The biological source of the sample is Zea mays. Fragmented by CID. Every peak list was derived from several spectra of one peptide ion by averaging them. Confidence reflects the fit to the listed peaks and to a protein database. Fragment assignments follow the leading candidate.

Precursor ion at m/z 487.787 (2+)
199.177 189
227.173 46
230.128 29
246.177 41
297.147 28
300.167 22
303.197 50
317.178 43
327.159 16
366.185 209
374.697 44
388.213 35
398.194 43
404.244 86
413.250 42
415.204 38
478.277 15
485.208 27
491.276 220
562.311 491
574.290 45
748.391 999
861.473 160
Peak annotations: 246.177 y2 | 303.197 y3 | 404.244 y4 | 491.276 y5 | 562.311 y6 | 748.391 y7 | 374.697 y7++ | 861.473 y8 | 227.173 b2 | 413.250 b3 | 366.185 y7-NH3++ | 199.177 a2 | 300.167 int. LW
Proposed sequence: LLWASTGVK - 99%
Mods: none; Formula: C46H75N11O12; Monoisotopic mass: 973.5597 Da; Share of listed intensity explained: 89%; Backbone bonds with an ion: 7 of 8